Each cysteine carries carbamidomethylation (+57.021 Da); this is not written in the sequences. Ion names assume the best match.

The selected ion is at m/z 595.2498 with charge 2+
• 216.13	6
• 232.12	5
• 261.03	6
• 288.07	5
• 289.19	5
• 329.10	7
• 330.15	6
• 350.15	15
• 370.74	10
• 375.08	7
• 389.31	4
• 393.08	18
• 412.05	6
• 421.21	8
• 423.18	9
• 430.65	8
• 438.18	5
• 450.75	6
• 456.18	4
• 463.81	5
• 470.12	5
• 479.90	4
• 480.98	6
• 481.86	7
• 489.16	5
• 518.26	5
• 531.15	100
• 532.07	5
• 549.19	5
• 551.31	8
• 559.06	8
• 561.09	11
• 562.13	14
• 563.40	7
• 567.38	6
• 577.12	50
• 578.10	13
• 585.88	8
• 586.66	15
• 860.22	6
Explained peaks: 261.03 [y3], 450.75 [y9++], 531.15 [b6-NH3], 532.07 [b6-NH3 M+1]
First choice: ASMNGSHEDGGK
Conf.: weak, 60%
Precursor neutral mass: 1188.485 Da

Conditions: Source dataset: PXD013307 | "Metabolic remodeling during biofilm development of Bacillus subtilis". Source organism: Bacillus subtilis subsp. subtilis NCIB 3610 = ATCC 6051 = DSM 10. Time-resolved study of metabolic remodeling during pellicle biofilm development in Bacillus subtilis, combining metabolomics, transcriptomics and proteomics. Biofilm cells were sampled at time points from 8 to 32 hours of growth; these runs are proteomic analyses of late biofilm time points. Sample details: strain: NCIB 3610; material: pellicle biofilm cells; time: 28 h. Peptides were produced with trypsin as the protease. Fragment ions were generated by HCD. Expect fragment mass errors of up to 0.5 m/z.